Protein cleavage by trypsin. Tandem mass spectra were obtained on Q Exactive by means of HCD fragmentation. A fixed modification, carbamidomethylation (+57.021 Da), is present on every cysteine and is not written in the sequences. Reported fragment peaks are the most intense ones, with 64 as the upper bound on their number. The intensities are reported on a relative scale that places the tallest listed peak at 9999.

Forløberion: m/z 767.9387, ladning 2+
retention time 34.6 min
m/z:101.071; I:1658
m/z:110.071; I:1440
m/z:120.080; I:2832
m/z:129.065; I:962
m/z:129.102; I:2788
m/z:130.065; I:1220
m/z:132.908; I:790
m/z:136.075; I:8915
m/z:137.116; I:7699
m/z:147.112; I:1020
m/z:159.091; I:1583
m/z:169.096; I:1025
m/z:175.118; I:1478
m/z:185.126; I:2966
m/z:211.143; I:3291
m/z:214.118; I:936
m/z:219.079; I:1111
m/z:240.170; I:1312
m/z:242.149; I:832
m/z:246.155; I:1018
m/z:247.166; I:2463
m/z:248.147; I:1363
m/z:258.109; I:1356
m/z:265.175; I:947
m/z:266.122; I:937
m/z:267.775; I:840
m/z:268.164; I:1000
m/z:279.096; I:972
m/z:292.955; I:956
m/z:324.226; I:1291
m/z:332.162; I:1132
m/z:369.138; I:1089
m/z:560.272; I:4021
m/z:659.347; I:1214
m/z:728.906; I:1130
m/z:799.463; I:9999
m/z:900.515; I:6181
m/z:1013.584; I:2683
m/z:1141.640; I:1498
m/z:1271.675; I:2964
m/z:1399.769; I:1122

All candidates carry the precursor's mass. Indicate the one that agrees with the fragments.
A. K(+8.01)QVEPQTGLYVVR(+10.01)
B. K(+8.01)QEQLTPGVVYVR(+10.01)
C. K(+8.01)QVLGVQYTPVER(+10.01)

Select B (K(+8.01)QEQLTPGVVYVR(+10.01)). In terms of matched b and y ions, the counts are 2 for A, 6 for B and 2 for C.

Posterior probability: 99%
Fragment annotation:
* 101.07 = Imm-Q
* 136.08 = Imm-Y
* 185.13 = y1
* 242.15 = int QL
* 247.17 = b2-H2O
* 248.15 = b2-NH3
* 258.11 = int QE
* 265.18 = b2
* 799.46 = y7
* 900.52 = y8
* 1013.58 = y9
* 1141.64 = y10